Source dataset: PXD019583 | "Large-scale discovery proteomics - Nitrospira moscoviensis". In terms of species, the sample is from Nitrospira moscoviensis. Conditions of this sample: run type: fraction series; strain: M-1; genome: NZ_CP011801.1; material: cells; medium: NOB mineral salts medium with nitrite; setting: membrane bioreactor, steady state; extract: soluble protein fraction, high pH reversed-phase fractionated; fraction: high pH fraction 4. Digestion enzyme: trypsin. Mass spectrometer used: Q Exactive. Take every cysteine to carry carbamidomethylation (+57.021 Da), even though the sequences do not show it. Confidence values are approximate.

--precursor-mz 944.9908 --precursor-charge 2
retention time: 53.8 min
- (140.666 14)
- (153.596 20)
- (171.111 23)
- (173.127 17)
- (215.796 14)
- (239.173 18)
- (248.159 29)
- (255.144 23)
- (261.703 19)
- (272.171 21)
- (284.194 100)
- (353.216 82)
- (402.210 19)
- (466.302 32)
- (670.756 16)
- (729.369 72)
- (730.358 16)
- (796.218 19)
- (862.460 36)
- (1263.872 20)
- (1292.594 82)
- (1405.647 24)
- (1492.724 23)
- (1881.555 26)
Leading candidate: IGLLSIGEEDSKGNEVTK (high)
Modified residues: none
Precursor mass error: -6.3 ppm
Bond coverage: 6 of 17
Source protein: Phosphate acyltransferase (plsX, A0A0K2G901)
Neutral mass: 1887.967 Da
Residues whose order the peaks leave open: I1-G2, S5-I6, G7-D10, S11-V16, T17-K18
Fragment assignments: y2 at 248.159 | y8 at 862.460 | y12 at 1292.594 | y14 at 1492.724 | b2 at 171.111 | b3 at 284.194 | b5-18 at 466.302